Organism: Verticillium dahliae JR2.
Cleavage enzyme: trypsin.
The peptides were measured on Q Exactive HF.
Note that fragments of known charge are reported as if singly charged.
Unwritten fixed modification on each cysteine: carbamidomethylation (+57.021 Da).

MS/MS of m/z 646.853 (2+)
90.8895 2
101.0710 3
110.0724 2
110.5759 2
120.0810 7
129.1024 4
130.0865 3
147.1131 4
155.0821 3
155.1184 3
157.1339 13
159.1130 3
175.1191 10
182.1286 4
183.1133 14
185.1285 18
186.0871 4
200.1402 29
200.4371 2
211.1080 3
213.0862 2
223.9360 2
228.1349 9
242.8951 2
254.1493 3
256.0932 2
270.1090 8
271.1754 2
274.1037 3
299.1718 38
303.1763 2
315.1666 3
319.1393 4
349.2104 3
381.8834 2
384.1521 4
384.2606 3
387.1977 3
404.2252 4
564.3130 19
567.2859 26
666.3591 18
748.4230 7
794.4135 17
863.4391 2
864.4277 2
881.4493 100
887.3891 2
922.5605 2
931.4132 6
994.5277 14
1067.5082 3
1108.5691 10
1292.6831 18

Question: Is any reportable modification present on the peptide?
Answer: No, nothing to report.

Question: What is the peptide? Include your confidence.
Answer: LANISQVYTQR
Confidence in the match: very high, 99%
Other candidates: none

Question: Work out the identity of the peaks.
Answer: y1 = 175.1191; y2 = 303.1763; y3 = 404.2252; y4 = 567.2859; y5 = 666.3591; y6 = 794.4135; y7 = 881.4493; y8 = 994.5277; y9 = 1108.5691; b2 = 185.1285; b3 = 299.1718; y3-NH3 = 387.1977; y7-H2O = 863.4391; y7-NH3 = 864.4277; a2 = 157.1339; a3 = 271.1754; AN internal = 186.0871; NI-CO internal = 200.1402; NI internal = 228.1349; NIS internal = 315.1666; imm. Q = 101.0710

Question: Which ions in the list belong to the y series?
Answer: y1, y2, y3, y4, y5, y6, y7, y8 and y9.

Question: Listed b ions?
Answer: b2 and b3.